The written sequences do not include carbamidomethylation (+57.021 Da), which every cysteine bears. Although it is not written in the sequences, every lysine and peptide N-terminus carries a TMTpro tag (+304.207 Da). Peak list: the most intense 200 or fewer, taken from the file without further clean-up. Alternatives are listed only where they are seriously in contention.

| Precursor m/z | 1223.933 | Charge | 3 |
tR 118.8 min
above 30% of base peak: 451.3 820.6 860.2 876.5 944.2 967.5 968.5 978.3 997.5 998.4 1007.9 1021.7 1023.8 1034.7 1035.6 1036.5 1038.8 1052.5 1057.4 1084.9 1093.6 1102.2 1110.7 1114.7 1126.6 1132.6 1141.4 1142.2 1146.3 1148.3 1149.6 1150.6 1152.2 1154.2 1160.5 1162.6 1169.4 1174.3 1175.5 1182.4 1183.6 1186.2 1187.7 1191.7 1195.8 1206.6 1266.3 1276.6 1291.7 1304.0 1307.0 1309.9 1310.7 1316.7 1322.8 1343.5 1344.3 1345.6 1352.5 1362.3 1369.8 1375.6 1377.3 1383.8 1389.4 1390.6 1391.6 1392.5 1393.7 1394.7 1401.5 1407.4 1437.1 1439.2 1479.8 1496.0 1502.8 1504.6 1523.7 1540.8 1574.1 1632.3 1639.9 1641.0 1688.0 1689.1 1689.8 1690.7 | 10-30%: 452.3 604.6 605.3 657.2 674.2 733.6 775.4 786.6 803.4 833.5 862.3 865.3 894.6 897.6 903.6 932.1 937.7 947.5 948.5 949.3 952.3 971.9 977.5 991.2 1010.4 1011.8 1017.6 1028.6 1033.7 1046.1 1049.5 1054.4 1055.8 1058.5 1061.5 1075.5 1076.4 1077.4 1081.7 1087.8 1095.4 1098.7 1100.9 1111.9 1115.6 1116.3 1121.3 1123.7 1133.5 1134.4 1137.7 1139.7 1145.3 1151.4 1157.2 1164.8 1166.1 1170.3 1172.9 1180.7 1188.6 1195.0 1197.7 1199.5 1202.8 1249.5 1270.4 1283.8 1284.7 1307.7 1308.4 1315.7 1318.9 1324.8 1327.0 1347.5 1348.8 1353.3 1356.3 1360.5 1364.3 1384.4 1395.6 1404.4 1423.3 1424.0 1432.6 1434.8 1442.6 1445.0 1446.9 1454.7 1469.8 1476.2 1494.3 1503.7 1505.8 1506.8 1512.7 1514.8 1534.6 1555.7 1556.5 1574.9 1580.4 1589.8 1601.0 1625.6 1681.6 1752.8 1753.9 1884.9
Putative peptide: DLLSETADPFFVLNSDVICDFPFQAMVQF, very likely, 90%
Modified residues: only the fixed ones; Chemical formula: C163[13C]7H250N34[15N]2O50S2; Explained intensity: 15%; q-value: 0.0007; Species: Homo sapiens; Neutral mass: 3668.777 Da; Order not fixed by the main ion series: D1-A7, P9-F10, L13-V17, C19-D20, P22-A25, M26-F29
Interpreted peaks:
- 967.5: y8
- 1114.7: y9
- 1389.4: y11
- 1502.8: y12
- 1034.7: b7
- 1149.6: b8
- 1393.7: b10
- 1540.8: b11
- 1639.9: b12
- 1084.9: b17 2+
- 1141.4: b18 2+
- 1352.5: b21 2+
- 1574.1: b25 2+
- 1752.8: b13 or b28 2+
- 1035.6: b7 M+1
- 1115.6: y9 M+1
- 1394.7: b10 M+1
- 1503.7: y12 M+1
- 1641.0: b12 M+1

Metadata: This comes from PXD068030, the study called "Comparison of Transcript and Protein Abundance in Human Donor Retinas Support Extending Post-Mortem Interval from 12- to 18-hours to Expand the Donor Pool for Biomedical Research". The sample was prepared from Homo sapiens. The sample: material: retina (macular punch inferior to fovea); mixed in multiplex: post-mortem interval 12 h and 18 h, 7 donors; fraction: high pH fraction 31% acetonitrile. Digestion: trypsin. Measured on Orbitrap Eclipse (CID). Fragments were measured at unit resolution, so match them within 0.5 m/z.